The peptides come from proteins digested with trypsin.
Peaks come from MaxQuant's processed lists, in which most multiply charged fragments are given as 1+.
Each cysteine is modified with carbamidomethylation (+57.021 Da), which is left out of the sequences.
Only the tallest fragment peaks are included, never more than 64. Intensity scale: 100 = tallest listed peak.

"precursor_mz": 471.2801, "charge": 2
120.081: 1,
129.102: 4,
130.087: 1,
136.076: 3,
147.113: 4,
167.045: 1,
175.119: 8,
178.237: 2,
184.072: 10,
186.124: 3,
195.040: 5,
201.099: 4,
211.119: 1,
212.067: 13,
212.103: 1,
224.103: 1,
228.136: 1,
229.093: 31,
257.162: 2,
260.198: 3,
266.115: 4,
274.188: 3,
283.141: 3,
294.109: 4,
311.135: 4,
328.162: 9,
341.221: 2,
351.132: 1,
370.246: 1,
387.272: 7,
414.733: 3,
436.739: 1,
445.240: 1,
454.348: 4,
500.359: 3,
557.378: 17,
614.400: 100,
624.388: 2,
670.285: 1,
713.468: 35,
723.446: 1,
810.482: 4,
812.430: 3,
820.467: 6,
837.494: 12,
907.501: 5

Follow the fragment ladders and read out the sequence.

The uncharged mass of the precursor at m/z 471.2801 (2+) is 940.546 Da.

y ions read from the C-terminal end; the starting point is water plus a proton (19.018):
y1 175.119: +156.101 = R
y2 274.188: +99.069 = V
y3 387.272: +113.084 = L/I
y4 500.359: +113.087 = L/I
y5 557.378: +57.019 = G
y6 614.400: +57.022 = G
y7 713.468: +99.068 = V
Subtracting the last y ion from MH+: 228.08 = possibly M + P, or N + N (order not shown)

Start at 1.007 (a proton) and follow the b series from the N-terminus:
b2 229.093: +228.086 = possibly M + P, or N + N (order not shown)
b3 328.162: +99.069 = V

These singly charged ions give only part of the sequence: (228.086 Da)VGGLLVR. Read L as L or I.

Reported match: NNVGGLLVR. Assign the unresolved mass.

228.086 Da is NN, whose residues add up to 228.086.
Its calculated mass is 940.545 Da, and the precursor gives 940.546.

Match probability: 99%
Peak annotations:
ion	m/z
y1	175.119
a2	201.099
b2-NH3	212.067
internal GGL	228.136
b2	229.093
y2-NH3	257.162
y2	274.188
b3-NH3	311.135
b3	328.162
internal GGLL	341.221
y3-NH3	370.246
y3	387.272
y4	500.359
y5	557.378
y6	614.400
y7	713.468
y8-NH3	810.482